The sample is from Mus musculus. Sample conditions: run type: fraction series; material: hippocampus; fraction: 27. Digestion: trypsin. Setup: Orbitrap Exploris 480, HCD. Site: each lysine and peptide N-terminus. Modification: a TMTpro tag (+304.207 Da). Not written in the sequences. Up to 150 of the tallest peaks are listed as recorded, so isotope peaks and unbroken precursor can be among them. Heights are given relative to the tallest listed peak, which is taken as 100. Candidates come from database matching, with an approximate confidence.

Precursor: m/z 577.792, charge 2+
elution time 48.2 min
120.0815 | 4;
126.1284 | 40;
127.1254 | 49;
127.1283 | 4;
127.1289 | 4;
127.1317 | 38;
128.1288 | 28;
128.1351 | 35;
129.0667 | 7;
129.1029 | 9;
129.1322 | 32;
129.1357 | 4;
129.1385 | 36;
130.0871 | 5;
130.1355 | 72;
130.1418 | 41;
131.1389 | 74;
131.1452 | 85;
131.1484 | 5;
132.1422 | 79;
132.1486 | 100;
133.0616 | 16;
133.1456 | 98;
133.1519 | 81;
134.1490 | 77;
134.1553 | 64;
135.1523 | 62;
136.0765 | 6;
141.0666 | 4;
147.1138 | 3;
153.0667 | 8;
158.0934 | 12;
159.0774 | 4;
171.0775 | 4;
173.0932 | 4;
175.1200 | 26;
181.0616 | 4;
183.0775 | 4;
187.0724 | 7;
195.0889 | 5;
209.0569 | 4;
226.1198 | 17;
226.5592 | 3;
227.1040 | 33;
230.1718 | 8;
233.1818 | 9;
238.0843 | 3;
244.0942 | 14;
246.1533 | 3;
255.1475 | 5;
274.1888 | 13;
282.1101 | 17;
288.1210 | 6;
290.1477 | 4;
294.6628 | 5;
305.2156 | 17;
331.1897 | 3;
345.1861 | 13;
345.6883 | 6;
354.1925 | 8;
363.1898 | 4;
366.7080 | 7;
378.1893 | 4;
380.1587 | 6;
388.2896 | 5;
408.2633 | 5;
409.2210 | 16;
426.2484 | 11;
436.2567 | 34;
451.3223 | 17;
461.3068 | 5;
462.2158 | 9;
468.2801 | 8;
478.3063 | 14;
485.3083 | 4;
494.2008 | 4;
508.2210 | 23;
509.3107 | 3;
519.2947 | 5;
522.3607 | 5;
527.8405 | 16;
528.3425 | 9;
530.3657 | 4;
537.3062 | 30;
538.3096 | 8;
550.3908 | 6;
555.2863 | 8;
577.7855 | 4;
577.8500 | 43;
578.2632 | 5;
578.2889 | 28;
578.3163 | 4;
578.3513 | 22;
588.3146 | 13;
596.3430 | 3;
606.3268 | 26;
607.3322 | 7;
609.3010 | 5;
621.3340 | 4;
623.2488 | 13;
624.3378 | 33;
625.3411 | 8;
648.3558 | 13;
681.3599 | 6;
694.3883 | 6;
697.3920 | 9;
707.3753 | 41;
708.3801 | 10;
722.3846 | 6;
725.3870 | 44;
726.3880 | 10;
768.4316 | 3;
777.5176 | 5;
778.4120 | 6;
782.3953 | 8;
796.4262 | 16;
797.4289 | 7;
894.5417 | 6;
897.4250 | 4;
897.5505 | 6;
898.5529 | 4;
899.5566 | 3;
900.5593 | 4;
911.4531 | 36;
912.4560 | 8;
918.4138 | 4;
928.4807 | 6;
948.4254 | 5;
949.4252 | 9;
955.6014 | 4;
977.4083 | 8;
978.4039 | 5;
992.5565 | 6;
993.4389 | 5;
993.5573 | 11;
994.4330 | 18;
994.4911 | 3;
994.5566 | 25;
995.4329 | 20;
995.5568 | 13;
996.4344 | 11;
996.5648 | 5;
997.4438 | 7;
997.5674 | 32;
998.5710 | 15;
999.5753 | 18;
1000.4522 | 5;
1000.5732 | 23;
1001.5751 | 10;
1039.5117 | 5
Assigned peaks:
b1+	436.2567
b2+	537.3062
b3+	624.3378
b4+	725.3870
b5+	796.4262
b6+	911.4531
b7+	1039.5117
y2-H2O+	226.1198
y2-NH3+	227.1040
b2-H2O+	519.2947
b3-H2O+	606.3268
b4-H2O+	707.3753
b5-H2O+	778.4120
a1+	408.2633
a2+	509.3107
a3+	596.3430
a4+	697.3920
a5+	768.4316
internal TAD	288.1210
intact tag	305.2156
reporter ion	126.1284
reporter ion	127.1254
reporter ion	127.1283
reporter ion	127.1289
reporter ion	127.1317
reporter ion	128.1288
reporter ion	128.1351
reporter ion	129.1322
reporter ion	129.1357
reporter ion	129.1385
reporter ion	130.1355
reporter ion	130.1418
reporter ion	131.1389
reporter ion	131.1452
reporter ion	131.1484
reporter ion	132.1422
reporter ion	132.1486
reporter ion	133.1456
reporter ion	133.1519
reporter ion	134.1490
reporter ion	134.1553
reporter ion	135.1523
b2+ 13C	538.3096
b3-H2O+ 13C	607.3322
b3+ 13C	625.3411
b4-H2O+ 13C	708.3801
b4+ 13C	726.3880
b5+ 13C	797.4289
b6+ 13C	912.4560
Top candidate: MTSTADQP
Estimated probability: 0.98
Modified residues: only the fixed ones; Share of listed intensity explained: 63%; Bond coverage: 7 of 7; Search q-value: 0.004; Protein match: Neurabin-1 (Ppp1r9a, H3BJD6); Organism: Mus musculus; Neutral mass: 1153.569 Da; Order taken from the database: none